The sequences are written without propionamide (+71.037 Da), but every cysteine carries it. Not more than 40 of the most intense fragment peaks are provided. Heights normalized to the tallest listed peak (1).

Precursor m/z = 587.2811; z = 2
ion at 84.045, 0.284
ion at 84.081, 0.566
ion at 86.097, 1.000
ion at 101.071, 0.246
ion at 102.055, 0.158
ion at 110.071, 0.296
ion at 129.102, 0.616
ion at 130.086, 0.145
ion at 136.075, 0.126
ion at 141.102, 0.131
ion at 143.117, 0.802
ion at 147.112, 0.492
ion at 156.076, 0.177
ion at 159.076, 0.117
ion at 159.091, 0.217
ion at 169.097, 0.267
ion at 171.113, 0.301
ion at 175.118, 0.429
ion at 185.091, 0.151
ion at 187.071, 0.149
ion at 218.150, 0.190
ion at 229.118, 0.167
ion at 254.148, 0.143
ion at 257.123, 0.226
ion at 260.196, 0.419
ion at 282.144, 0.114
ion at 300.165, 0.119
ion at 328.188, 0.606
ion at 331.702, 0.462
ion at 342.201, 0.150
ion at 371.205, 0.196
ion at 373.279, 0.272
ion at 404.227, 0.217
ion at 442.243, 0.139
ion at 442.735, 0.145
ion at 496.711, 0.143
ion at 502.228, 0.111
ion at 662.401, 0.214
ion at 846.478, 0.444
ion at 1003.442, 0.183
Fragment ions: y1 (147.112), y3 (371.205), y8 (1003.442), y8(2+) (502.228), b2 (171.113), y1-H2O (129.102), y1-NH3 (130.086), a2 (143.117), E-H2O immonium (84.045), K-NH3 immonium (84.081), E immonium (102.055), H immonium (110.071), W immonium (159.091)
Rank 1: AVGEEVW(+31.99)HSK (unlikely)
Precursor neutral mass: 1172.548 Da

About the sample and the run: The sample material stems from Homo sapiens. Conditions of this sample: material: brain tissue, Brodmann area 39; extract: sarkosyl-insoluble fraction; clinical group: corticobasal degeneration. Proteins were digested with trypsin. Instrument: Q Exactive HF (fragmentation by HCD).